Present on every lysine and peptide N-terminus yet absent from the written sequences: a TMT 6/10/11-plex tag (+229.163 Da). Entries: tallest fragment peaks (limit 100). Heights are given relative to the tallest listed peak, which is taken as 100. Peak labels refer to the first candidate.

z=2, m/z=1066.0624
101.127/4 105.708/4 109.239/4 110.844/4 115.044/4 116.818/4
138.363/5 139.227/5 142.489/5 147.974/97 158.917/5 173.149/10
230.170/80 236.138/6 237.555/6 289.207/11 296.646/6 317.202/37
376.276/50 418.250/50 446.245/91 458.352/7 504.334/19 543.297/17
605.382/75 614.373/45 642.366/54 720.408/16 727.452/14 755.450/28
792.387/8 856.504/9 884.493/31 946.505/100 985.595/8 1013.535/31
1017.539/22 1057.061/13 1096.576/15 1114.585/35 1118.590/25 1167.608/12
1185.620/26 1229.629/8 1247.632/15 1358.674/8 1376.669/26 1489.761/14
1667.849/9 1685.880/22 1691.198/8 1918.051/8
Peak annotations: {"y1": 376.276, "y2": 504.334, "y3": 605.382, "y4": 720.408, "y6": 946.505, "y7": 1017.539, "y8": 1118.590, "y9": 1247.632, "y10": 1376.669, "y11": 1489.761, "y13": 1685.880, "b1": 317.202, "b2": 446.245, "b3": 543.297, "b4": 642.366, "b5": 755.450, "b6": 884.493, "b7": 1013.535, "b8": 1114.585, "b9": 1185.620, "y9-H2O": 1229.629, "y10-H2O": 1358.674, "b8-H2O": 1096.576, "b9-H2O": 1167.608, "a1": 289.207, "a2": 418.250, "a4": 614.373, "a5": 727.452, "precursor-H2O 2+": 1057.061, "cleaved tag": 230.170}
Likeliest peptide: SEPVLEETAPEDTQK
How sure: 0.99
Formula: C86[13C]8H153N19[15N]2O34 | Calculated monoisotopic mass: 2130.1098 Da | Matched intensity: 81% | Bond coverage: 13 of 14 | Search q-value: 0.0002

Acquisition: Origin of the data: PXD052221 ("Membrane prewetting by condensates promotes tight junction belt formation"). The sample was taken from Canis lupus familiaris. The peptides come from proteins digested with trypsin. MS instrument: Orbitrap Fusion Lumos.